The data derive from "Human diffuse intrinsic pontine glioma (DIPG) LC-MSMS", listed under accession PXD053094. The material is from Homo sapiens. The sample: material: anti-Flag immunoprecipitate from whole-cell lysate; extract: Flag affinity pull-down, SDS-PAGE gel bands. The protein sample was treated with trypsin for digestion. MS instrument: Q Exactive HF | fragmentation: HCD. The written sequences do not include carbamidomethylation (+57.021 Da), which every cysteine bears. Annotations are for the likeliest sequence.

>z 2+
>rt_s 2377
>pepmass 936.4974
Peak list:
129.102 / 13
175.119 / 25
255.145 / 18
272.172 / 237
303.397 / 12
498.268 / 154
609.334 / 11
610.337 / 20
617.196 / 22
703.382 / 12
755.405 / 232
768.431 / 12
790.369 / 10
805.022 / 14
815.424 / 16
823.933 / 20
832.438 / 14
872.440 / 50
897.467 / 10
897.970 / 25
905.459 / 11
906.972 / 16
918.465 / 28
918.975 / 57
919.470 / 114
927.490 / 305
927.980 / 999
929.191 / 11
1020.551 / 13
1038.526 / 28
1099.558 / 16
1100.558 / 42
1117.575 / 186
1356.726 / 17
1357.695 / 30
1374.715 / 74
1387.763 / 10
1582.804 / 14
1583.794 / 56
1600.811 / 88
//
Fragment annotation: y1 175.12; y2 272.17; y4 498.27; y6 755.41; y9 1038.53; y14^2 823.93; b10 1117.58; b12 1374.72; b14 1600.81; y2-17 255.15; y14-17^2 815.42; b10-18 1099.56; b10-17 1100.56; b12-17 1357.70; b14-18 1582.80; b14-17 1583.79; parent-18^2 927.49; parent-17^2 927.98
Shortlist:
1. QPNQPLRPADKEPEPR (probable)
PTMs: none | Mass error: +8.2 ppm | Explained intensity: 84% | Bond coverage: 6 of 15 | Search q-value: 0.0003